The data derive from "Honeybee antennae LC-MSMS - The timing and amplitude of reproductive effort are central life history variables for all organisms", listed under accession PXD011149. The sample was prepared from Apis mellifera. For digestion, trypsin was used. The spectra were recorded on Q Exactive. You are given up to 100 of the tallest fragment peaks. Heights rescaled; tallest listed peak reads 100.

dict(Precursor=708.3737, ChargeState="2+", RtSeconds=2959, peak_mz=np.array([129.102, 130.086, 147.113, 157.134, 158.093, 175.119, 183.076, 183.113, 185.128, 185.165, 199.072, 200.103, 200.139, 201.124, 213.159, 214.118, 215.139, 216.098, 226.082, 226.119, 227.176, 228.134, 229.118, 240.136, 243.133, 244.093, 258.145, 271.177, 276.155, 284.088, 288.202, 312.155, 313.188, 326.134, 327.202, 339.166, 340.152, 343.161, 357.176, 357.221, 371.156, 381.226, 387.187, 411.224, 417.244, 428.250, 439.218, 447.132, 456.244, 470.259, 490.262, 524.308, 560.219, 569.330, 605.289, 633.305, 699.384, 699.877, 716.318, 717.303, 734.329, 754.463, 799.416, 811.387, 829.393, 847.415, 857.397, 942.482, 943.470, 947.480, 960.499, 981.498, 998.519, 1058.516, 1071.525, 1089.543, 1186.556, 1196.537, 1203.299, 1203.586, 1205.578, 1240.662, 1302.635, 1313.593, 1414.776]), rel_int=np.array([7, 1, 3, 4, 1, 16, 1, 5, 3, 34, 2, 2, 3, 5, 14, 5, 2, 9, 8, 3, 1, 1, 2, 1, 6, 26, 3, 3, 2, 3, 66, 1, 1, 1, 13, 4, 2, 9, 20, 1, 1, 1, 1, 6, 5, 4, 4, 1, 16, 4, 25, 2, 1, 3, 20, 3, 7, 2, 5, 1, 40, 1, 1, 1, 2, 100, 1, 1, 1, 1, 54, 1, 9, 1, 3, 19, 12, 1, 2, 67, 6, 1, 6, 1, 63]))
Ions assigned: 175.119 y1 +R, 288.202 y2 +L, 490.262 y4 +SD, 605.289 y5 +D, 734.329 y6 +E, 847.415 y7 +L, 960.499 y8 +I, 1089.543 y9 +E, 1203.586 y10 +N, 213.159 b2 +IV, 327.202 b3 +N, 456.244 b4 +E, 569.330 b5 +I, 158.093 y1-NH3, 271.177 y2-NH3, 716.318 y6-H2O, 717.303 y6-NH3, 942.482 y8-H2O, 943.470 y8-NH3, 1071.525 y9-H2O, 1186.556 y10-NH3, 439.218 b4-NH3, 185.165 a2, 428.250 a4, 201.124 int(DL-CO), 214.118 int(VN), 215.139 int(EI-CO), 216.098 int(NE-CO), 226.082 int(NE-H2O), 227.176 int(IL), 229.118 int(DL), 243.133 int(EI), 244.093 int(NE), 339.166 int(NEI-H2O), 343.161 int(VNE), 357.176 int(NEI), 447.132 int(EDSD), 470.259 int(NEIL)
Top hit: IVNEILEDSDLR (99%)
Mods: none
Mass error: +1.7 ppm
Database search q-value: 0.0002
From protein: Aspartate aminotransferase (412675, A0A7M7R6C8)
Taxon: Apis mellifera
Order not shown by the fragments: I1-V2, S9-D10